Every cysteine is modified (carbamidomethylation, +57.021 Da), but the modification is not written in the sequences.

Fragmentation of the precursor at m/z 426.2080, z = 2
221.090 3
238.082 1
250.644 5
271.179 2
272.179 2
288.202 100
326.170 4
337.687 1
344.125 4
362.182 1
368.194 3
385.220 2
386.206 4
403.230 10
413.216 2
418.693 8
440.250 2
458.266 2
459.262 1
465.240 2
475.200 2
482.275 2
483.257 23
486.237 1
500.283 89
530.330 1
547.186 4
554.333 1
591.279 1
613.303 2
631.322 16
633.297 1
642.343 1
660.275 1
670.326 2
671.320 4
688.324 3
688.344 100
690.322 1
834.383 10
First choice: YGMPDLR (0.99)
Formula: C37H58N10O11S
Monoisotopic mass: 850.4007 Da
Precursor error: +0.8 ppm
Explained intensity: 87%
Bonds covered: 5 of 6
Source protein: Phenylalanine--tRNA ligase alpha subunit (pheS, B8H307)
Protein positions: 323-329
Observed mass: 850.401 Da
Residues whose order the peaks leave open: L6-R7
Peak assignments: 288.20 y2 | 403.23 y3 | 500.28 y4 | 250.64 y4^2 | 631.32 y5 | 688.34 y6 | 221.09 b2 | 271.18 y2-17 | 385.22 y3-18 | 386.21 y3-17 | 482.28 y4-18 | 483.26 y4-17 | 670.33 y6-18 | 671.32 y6-17 | 326.17 int. PDL | 344.13 int. MPD

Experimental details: The sample was prepared from Caulobacter vibrioides NA1000. Proteins were proteolysed with trypsin. The data come from timsTOF Pro.